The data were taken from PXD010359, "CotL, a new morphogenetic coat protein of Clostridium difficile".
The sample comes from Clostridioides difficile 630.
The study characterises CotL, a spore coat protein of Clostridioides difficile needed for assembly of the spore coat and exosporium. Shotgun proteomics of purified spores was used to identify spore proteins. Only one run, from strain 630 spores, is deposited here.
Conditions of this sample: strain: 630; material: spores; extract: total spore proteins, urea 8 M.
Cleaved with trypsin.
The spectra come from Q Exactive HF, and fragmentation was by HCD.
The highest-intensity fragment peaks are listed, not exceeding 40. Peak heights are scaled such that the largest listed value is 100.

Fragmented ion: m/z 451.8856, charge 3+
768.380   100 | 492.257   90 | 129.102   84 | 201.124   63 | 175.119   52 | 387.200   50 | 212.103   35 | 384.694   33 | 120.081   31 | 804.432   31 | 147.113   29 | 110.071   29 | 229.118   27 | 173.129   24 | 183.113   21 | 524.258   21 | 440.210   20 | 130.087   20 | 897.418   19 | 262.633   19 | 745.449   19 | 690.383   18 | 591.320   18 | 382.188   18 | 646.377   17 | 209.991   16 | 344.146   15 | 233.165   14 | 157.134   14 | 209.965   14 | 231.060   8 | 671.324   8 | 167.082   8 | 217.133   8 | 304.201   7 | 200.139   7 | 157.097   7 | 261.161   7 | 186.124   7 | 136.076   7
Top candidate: LDDIEPFHPDR
Reliability: 99%
Modified residues: none | Calculated mass: 1352.6361 Da | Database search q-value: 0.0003 | Protein match: Signal recognition particle protein (ffh, Q18BB4) | Organism: Clostridioides difficile | Order taken from the database: L1-D2, P9-D10
Peak labels:
768.380   100 <y(6)> | 492.257   90 <n/a> | 129.102   84 <n/a> | 201.124   63 <a(2)> | 175.119   52 <y(1)> | 387.200   50 <y(3)> | 212.103   35 <n/a> | 384.694   33 <y(6)++> | 120.081   31 <Imm-F> | 804.432   31 <n/a> | 147.113   29 <n/a> | 110.071   29 <Imm-H> | 229.118   27 <b(2)> | 173.129   24 <n/a> | 183.113   21 <n/a> | 524.258   21 <y(4)> | 440.210   20 <y(7)-H2O++> | 130.087   20 <n/a> | 897.418   19 <y(7)> | 262.633   19 <y(4)++> | 745.449   19 <n/a> | 690.383   18 <n/a> | 591.320   18 <n/a> | 382.188   18 <int PFH> | 646.377   17 <n/a> | 209.991   16 <n/a> | 344.146   15 <b(3)> | 233.165   14 <n/a> | 157.134   14 <n/a> | 209.965   14 <n/a> | 231.060   8 <int DD> | 671.324   8 <y(5)> | 167.082   8 <n/a> | 217.133   8 <n/a> | 304.201   7 <n/a> | 200.139   7 <n/a> | 157.097   7 <n/a> | 261.161   7 <n/a> | 186.124   7 <n/a> | 136.076   7 <n/a>